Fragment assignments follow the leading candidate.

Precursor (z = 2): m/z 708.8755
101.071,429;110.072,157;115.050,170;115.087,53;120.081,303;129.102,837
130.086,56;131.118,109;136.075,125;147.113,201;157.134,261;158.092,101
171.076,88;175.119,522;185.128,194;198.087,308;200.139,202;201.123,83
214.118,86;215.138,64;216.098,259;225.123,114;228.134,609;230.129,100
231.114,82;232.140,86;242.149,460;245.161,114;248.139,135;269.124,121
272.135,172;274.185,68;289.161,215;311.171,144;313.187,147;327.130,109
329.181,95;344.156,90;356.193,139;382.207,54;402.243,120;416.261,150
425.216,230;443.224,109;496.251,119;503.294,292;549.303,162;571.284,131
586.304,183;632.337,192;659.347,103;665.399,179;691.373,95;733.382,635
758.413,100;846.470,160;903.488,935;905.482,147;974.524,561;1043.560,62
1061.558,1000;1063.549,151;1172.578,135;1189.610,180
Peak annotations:
m/z 175.12: y1
m/z 289.16: y2
m/z 402.24: y3
m/z 503.29: y4
m/z 632.34: y5
m/z 733.38: y6
m/z 846.47: y7
m/z 903.49: y8
m/z 974.52: y9
m/z 1061.56: y10
m/z 1189.61: y11
m/z 115.05: b1
m/z 228.13: b2
m/z 356.19: b3
m/z 443.22: b4
m/z 571.28: b6
m/z 158.09: y1-NH3
m/z 272.14: y2-NH3
m/z 1172.58: y11-NH3
m/z 586.30: y11-H2O^2
m/z 425.22: b4-H2O
m/z 496.25: b5-H2O
m/z 200.14: a2
m/z 198.09: QS-H2O internal
m/z 215.14: LT internal
m/z 216.10: QS internal
m/z 242.15: IQ internal
m/z 311.17: IQS-H2O internal
m/z 329.18: IQS internal
m/z 344.16: QSAG internal
m/z 101.07: imm. Q
Proposed sequence: (+43.01)-AIQSAGLTETLNR - 99%
Modified residues: carbamylation on the N-terminus
Precursor mass error: -0.3 ppm
Backbone bonds with an ion: 12 of 12
Protein match: Transforming growth factor-beta-induced protein ig-h3 (TGFBI, Q15582)
Position in protein: 521-533
Residues the ladder does not order: none

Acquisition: Biological source: Homo sapiens. Experimental condition: material: lung tissue; clinical group: lung squamous cell carcinoma tumor; method: label-free LC-MS/MS, Q Exactive, basic reversed-phase fractionation; fraction: bRPLC fraction 02. The fragmentation method was HCD.